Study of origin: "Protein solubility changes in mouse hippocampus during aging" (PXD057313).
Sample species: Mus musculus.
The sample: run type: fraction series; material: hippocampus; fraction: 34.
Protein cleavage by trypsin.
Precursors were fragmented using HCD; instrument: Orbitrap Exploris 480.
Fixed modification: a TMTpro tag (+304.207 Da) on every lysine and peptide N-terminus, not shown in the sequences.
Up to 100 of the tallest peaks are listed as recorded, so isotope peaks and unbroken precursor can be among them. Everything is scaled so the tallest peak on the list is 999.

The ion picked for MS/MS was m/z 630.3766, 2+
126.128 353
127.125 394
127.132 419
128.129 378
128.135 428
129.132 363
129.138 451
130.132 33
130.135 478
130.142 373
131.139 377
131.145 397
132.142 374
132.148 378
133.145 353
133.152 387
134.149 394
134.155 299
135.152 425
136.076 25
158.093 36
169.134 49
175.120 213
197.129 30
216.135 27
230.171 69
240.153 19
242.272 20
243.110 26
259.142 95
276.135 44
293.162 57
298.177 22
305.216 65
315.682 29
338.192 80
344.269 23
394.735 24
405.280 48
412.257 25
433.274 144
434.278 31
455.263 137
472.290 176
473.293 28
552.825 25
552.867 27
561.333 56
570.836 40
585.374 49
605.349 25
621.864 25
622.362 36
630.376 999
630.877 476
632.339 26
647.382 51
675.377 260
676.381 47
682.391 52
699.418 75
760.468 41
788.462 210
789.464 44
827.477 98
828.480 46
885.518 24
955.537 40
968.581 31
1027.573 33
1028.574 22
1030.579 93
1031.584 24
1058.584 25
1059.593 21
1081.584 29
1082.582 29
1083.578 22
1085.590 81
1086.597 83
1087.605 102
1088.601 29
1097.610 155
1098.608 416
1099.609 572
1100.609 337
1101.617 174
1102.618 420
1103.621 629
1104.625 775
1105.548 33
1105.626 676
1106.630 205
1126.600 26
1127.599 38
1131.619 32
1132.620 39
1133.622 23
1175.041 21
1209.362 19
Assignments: 175.120 is y(1) | 472.290 is y(4) | 585.374 is y(5) | 699.418 is y(6) | 827.477 is y(7) | 433.274 is b(1) | 561.333 is b(2) | 675.377 is b(3) | 788.462 is b(4) | 885.518 is b(5) | 158.093 is y(1)-NH3 | 259.142 is y(2)-NH3 | 455.263 is y(4)-NH3 | 682.391 is y(6)-NH3 | 405.280 is a(1) | 647.382 is a(3) | 760.468 is a(4) | 621.864 is parent-NH3^2 | 630.376 is parent^2 | 298.177 is internal-PVT | 305.216 is tag ion | 126.128 is reporter | 127.125 is reporter | 127.132 is reporter | 128.129 is reporter | 128.135 is reporter | 129.132 is reporter | 129.138 is reporter | 130.132 is reporter | 130.135 is reporter | 130.142 is reporter | 131.139 is reporter | 131.145 is reporter | 132.142 is reporter | 132.148 is reporter | 133.145 is reporter | 133.152 is reporter | 134.149 is reporter | 134.155 is reporter | 135.152 is reporter | 434.278 is b(1) 13C | 473.293 is y(4) 13C | 622.362 is parent-NH3^2 13C | 630.877 is parent^2 13C | 676.381 is b(3) 13C | 789.464 is b(4) 13C | 828.480 is y(7) 13C
Plausible peptides:
- QQNLPVTR: firm
Mods: only the fixed ones
Formula: C48[13C]7H95N15[15N]2O16
Calculated mass: 1258.7318 Da
Mass error: +5.4 ppm
Share of listed intensity explained: 64%
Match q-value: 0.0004
From protein: Sec1 family domain-containing protein 1 (Scfd1, Q8BRF7)
Position in protein: 539-546
Taxon: Mus musculus
Neutral mass: 1258.739 Da